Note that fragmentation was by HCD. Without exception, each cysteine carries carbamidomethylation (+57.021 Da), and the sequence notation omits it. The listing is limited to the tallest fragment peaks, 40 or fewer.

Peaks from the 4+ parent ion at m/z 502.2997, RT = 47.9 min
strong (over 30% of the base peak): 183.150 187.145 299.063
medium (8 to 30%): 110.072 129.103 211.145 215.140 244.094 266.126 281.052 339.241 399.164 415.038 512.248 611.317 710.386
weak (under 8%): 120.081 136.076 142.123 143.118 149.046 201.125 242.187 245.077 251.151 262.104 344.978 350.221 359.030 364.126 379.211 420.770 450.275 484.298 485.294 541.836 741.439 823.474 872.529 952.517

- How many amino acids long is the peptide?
  17 residues in total.

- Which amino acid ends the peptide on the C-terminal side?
  The residue is aspartate (D).

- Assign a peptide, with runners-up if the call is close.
  1. TIPIKYPLKEIVVIHQD, near certain, 99%

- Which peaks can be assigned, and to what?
  187.145 a2
183.150 int(IP-CO)
399.164 y3
244.094 y2-H2O
215.140 b2
211.145 int(IP)
611.317 y5
110.072 H immonium
339.241 int(PIK)
710.386 y6
266.126 int(HQ)
512.248 y4
245.077 y2-NH3
262.104 y2
251.151 int(IH)
350.221 int(VIH)
242.187 int(IK)
952.517 y8
823.474 y7
379.211 int(IHQ)
136.076 Y immonium